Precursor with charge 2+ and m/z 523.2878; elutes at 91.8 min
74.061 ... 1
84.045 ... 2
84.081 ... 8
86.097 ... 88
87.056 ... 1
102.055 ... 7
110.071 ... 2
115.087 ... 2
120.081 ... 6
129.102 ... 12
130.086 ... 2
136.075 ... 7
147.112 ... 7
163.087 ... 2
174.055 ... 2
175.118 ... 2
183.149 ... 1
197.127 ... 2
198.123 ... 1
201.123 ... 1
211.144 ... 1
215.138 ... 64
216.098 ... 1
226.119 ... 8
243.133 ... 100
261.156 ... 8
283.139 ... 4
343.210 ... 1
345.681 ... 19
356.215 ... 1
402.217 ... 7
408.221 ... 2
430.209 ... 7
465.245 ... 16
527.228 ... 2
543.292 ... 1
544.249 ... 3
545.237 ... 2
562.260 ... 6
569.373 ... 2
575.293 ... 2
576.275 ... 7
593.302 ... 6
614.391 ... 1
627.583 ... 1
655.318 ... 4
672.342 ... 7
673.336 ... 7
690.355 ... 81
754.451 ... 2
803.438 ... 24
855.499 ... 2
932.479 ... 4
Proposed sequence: LELPQGFNK
Estimated confidence: very high, 99%
PTMs: none | Calculated monoisotopic mass: 1044.5604 Da | Intensity explained: 88% | Taxon: Saccharomyces cerevisiae | Order not fixed by the main ion series: none
Peak identities:
* 147.11 = y1
* 261.16 = y2
* 408.22 = y3
* 465.25 = y4
* 593.30 = y5
* 690.36 = y6
* 345.68 = y6^2+
* 803.44 = y7
* 932.48 = y8
* 243.13 = b2
* 356.22 = b3
* 129.10 = y1-H2O
* 130.09 = y1-NH3
* 576.28 = y5-NH3
* 215.14 = a2
* 183.15 = int. LP-CO
* 198.12 = int. PQ-CO
* 211.14 = int. LP
* 226.12 = int. PQ
* 283.14 = int. PQG
* 430.21 = int. PQGF
* 544.25 = int. PQGFN
* 84.05 = imm(E-H2O)
* 84.08 = imm(K-NH3)
* 86.10 = imm(L/I)
* 87.06 = imm(N)
* 102.06 = imm(E)
* 120.08 = imm(F)

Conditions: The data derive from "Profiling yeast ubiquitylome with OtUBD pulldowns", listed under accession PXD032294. The material is from Saccharomyces cerevisiae. Recorded for this sample: material: whole cell lysate, affinity pulldown eluate; medium: YPD; time: mid-exponential phase. Proteins were subjected to digestion with trypsin. Measurements were performed with Q Exactive as the instrument.